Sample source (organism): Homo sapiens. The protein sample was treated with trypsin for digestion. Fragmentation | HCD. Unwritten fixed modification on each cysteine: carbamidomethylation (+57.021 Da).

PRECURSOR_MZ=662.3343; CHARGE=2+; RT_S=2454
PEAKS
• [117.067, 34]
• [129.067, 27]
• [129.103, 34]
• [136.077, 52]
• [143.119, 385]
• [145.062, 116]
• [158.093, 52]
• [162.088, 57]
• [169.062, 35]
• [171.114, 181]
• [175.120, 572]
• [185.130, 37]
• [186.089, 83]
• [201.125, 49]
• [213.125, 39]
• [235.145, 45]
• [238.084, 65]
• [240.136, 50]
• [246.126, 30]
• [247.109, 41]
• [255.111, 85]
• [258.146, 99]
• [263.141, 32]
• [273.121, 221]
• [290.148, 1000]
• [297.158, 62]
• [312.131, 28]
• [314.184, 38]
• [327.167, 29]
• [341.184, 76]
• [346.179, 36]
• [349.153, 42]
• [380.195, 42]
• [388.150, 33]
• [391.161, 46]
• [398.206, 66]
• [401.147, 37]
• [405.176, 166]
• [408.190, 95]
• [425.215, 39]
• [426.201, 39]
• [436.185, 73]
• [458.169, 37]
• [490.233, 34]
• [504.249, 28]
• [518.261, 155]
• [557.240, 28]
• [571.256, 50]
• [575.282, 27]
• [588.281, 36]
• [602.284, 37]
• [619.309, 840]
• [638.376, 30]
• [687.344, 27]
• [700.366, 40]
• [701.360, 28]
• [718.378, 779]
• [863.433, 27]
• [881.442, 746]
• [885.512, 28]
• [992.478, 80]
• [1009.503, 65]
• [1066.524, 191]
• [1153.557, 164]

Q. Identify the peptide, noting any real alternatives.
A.
#1 GLSGQYVTLDN(+0.98)R (prob. 0.99)

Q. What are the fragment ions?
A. [(175.120, "y1 +R"), (290.148, "y2 +N(+0.98)"), (405.176, "y3 +D"), (518.261, "y4 +L"), (619.309, "y5 +T"), (718.378, "y6 +V"), (881.442, "y7 +Y"), (1009.503, "y8 +Q"), (1066.524, "y9 +G"), (1153.557, "y10 +S"), (171.114, "b2 +GL"), (258.146, "b3 +S"), (158.093, "y1-NH3"), (273.121, "y2-NH3"), (388.150, "y3-NH3"), (602.284, "y5-NH3"), (700.366, "y6-H2O"), (863.433, "y7-H2O"), (992.478, "y8-NH3"), (240.136, "b3-H2O"), (297.158, "b4-H2O"), (425.215, "b5-H2O"), (426.201, "b5-NH3"), (588.281, "b6-H2O"), (143.119, "a2"), (117.067, "int. SG-CO"), (145.062, "int. SG"), (186.089, "int. GQ"), (201.125, "int. LS"), (235.145, "int. YV-CO"), (263.141, "int. YV"), (349.153, "int. GQY"), (436.185, "int. SGQY"), (136.077, "imm(Y)")]

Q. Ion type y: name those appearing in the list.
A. y1, y2, y3, y4, y5, y6, y7, y8, y9 and y10.

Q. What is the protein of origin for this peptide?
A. Protocadherin-20 (PCDH20, Q8N6Y1), residues 125 to 136.

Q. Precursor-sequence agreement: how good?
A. Expected m/z 662.3306; deviation +5.6 ppm.

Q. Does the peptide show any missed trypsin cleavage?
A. None were missed.